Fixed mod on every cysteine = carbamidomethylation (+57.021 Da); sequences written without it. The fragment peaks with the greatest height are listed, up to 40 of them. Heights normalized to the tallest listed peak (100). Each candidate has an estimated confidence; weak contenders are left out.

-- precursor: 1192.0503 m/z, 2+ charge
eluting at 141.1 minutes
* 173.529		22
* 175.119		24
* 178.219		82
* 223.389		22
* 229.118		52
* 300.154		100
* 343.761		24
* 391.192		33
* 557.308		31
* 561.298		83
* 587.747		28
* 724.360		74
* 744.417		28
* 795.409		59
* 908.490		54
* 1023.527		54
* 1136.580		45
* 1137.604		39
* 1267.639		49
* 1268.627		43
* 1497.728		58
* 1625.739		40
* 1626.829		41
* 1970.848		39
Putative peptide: LDAITDEENDMLDLAYGLTDR (99%)
Intensity explained: 58%
Bonds covered: 12 of 20
Protein's organism: Homo sapiens
Observed mass: 2382.086 Da
Identified fragments: 175.119: y1; 391.192: y3; 561.298: y5; 724.360: y6; 795.409: y7; 908.490: y8; 1136.580: y10; 1267.639: y11; 1625.739: y14; 1970.848: y17; 229.118: b2; 300.154: b3

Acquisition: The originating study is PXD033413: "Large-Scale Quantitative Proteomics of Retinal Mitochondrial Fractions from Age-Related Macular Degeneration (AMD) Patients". This one is from Homo sapiens. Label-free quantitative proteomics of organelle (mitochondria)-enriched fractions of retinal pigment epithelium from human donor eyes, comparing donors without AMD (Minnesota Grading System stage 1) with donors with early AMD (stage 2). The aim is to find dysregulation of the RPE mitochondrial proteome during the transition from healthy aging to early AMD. Experimental condition: material: retinal pigment epithelium, organelle-enriched fraction; clinical group: early AMD (Minnesota Grading System stage 2). The protein sample was treated with trypsin for digestion. Which instrument? Orbitrap Fusion Lumos.